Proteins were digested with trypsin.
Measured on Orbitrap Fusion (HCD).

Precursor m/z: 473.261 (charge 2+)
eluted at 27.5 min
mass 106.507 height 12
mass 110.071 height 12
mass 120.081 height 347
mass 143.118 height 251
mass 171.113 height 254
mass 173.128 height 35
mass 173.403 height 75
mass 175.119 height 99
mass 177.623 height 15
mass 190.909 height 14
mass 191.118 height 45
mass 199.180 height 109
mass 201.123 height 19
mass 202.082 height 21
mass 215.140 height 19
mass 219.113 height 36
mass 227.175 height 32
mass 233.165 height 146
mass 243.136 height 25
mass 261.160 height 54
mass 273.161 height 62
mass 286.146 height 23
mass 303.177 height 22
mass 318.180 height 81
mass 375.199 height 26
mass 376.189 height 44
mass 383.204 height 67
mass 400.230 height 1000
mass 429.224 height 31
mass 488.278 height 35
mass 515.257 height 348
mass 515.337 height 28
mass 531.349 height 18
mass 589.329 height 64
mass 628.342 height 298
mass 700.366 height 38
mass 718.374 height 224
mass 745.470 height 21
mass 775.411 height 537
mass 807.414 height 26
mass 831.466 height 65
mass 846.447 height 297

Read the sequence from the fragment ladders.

The precursor at m/z 473.261 with charge 2+ has a neutral mass of 944.507 Da.

y series, read from the C-terminus, starting from water plus a proton (19.018):
y1 175.119: +156.101 = R
y2 303.177: +128.058 = Q
y3 400.230: +97.053 = P
y4 515.257: +115.027 = D
y5 628.342: +113.085 = L/I
y6 775.411: +147.069 = F
y7 846.447: +71.036 = A
Step from the final y ion to the whole peptide (MH+): 99.07 = V

b ladder, read from the N-terminal end, beginning with a proton (1.007):
b2 171.113: +170.106 = a mass that would fit A + V, or G + L/I
b3 318.180: +147.067 = F

The match is the peptide VAFLDPQR. Its calculated mass is 944.508 Da. The ladders do not distinguish L from I.

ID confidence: secure, 99%
Annotation:
y3 400.23
y6 775.41
y4 515.26
imm(F) 120.08
y5 628.34
y7 846.45
b2 171.11
a2 143.12
int(FL-CO) 233.17
y1 175.12
b3 318.18
y3-NH3 383.20
int(FL) 261.16
int(AF-CO) 191.12
int(FLD) 376.19
int(AF) 219.11
y2 303.18